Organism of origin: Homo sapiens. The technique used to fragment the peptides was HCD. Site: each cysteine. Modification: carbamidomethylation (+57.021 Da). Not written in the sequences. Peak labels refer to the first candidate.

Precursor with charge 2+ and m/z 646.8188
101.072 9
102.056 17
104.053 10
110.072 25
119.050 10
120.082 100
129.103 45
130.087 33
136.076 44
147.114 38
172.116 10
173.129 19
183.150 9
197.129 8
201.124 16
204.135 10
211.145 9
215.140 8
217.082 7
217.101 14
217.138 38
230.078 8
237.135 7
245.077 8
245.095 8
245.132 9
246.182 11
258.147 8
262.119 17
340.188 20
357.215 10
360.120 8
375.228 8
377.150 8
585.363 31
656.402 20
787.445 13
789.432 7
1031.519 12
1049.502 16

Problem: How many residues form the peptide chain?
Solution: Number of residues: 11.

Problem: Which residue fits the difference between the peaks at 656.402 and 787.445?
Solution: The peaks are 131.043 apart, matching methionine (M) with residue mass 131.040.

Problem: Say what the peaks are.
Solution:
  147.114 y1
  246.182 y2
  375.228 y3
  585.363 y5
  656.402 y6
  787.445 y7
  1031.519 y9
  262.119 b2
  377.150 b3
  129.103 y1-H2O
  130.087 y1-NH3
  357.215 y3-H2O
  245.095 b2-NH3
  360.120 b3-NH3
  183.150 internal PI-CO
  211.145 internal PI
  217.082 internal DE-CO
  230.078 internal ND
  245.077 internal DE
  340.188 internal PIE
  102.056 Imm-E
  104.053 Imm-M
  120.082 Imm-F

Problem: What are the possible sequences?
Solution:
1. FNDEMAPIEVK: confident

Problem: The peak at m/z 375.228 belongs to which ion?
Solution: m/z 375.228: y3, the last 3 residues (EVK), charge 1+.